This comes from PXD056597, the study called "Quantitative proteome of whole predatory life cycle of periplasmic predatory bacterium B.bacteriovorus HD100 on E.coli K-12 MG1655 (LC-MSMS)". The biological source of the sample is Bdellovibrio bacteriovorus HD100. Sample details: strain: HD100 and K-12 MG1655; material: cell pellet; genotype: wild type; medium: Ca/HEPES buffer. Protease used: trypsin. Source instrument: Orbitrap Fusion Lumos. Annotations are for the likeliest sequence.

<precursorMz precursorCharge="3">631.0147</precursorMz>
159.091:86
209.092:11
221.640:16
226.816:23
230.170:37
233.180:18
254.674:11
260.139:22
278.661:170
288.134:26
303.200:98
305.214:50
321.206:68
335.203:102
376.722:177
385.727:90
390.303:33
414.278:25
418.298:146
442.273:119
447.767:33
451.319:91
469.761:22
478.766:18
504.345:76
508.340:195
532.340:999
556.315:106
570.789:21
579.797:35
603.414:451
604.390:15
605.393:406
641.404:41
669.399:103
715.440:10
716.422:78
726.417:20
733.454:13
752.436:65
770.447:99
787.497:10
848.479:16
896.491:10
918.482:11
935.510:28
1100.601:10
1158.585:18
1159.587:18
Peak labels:
ion	m/z
y1 +K(tmtpro)	451.319
y2 +G	508.340
y2++	254.674
y3 +P	605.393
y3++	303.200
y4 +Q	733.454
y5 +D	848.479
y6 +S	935.510
b1 +(tmtpro)-H	442.273
b1++	221.640
b2 +N	556.315
b2++	278.661
b3 +L	669.399
b3++	335.203
b4 +T	770.447
b4++	385.727
b5++ +W	478.766
b7 +SD	1158.585
b7++	579.797
y4-H2O	715.440
y4-NH3	716.422
y6-NH3	918.482
b4-H2O	752.436
b4-H2O++	376.722
b5-H2O++	469.761
b7-H2O++	570.789
a1	414.278
a3	641.404
TW-CO internal	260.139
TW internal	288.134
imm. W	159.091
intact tag	305.214
b7 M+1	1159.587
Proposed sequence: (tmtpro)-HNLTWSDQPGK(tmtpro)
Chance of being right: 0.99
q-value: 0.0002
Protein match: Putative solute-binding periplasmic protein of ABC transport (ssuA, Q6MJM3)
Organism: Bdellovibrio bacteriovorus
Measured neutral mass: 1890.022 Da
Order not fixed by the main ion series: none